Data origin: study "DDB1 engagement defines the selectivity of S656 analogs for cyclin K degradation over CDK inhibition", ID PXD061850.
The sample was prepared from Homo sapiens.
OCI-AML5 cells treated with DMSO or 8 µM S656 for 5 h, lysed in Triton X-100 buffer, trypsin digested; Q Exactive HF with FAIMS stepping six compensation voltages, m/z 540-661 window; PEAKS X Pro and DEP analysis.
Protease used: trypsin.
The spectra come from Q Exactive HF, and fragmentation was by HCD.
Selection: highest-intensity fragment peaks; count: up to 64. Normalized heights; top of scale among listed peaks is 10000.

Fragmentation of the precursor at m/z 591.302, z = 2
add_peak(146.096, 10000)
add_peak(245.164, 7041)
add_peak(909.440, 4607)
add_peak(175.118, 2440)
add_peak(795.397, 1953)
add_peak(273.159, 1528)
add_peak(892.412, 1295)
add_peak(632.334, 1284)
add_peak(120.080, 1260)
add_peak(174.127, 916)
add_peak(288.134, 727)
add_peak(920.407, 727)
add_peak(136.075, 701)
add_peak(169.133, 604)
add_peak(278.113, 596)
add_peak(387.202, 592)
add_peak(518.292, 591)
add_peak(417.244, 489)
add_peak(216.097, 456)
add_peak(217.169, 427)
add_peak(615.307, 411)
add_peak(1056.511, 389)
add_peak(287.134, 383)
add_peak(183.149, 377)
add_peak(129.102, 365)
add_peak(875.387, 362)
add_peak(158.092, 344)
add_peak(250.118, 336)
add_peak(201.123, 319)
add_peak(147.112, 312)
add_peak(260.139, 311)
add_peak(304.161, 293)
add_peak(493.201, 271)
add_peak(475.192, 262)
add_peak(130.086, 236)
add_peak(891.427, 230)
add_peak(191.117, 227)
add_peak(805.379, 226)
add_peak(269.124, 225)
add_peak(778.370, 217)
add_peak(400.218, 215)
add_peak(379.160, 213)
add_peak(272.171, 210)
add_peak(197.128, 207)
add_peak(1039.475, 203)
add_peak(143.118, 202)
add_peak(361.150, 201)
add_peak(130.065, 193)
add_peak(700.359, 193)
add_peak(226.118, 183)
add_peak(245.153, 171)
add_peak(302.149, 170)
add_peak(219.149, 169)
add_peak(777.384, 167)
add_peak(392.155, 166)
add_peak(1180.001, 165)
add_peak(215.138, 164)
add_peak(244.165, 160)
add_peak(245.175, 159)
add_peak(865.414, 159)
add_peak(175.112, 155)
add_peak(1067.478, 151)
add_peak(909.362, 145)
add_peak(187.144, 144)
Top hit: (+26)-VFNYNTLER, 85%
Explained intensity: 60% | Bond coverage: 8 of 8 | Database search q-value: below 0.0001 | Taxon: Homo sapiens | Measured neutral mass: 1180.589 Da | Order taken from the database: none
Peak assignments: y1 at 175.118, y2 at 304.161, y3 at 417.244, y4 at 518.292, y5 at 632.334, y6 at 795.397, y7 at 909.440, y8 at 1056.511, b2 at 273.159, b3 at 387.202, y1-NH3 at 158.092, y2-NH3 at 287.134, y3-NH3 at 400.218, y5-NH3 at 615.307, y6-H2O at 777.384, y6-NH3 at 778.370, y7-H2O at 891.427, y7-NH3 at 892.412, y8-NH3 at 1039.475, a2 at 245.164, int(TL-CO) at 187.144, int(TL-H2O) at 197.128, int(TL) at 215.138, int(NT) at 216.097, int(NY-CO) at 250.118, int(NY) at 278.113, int(YNT-H2O) at 361.150, int(YNT) at 379.160, int(NYN) at 392.155, int(NYNT) at 493.201, F immonium at 120.080, Y immonium at 136.075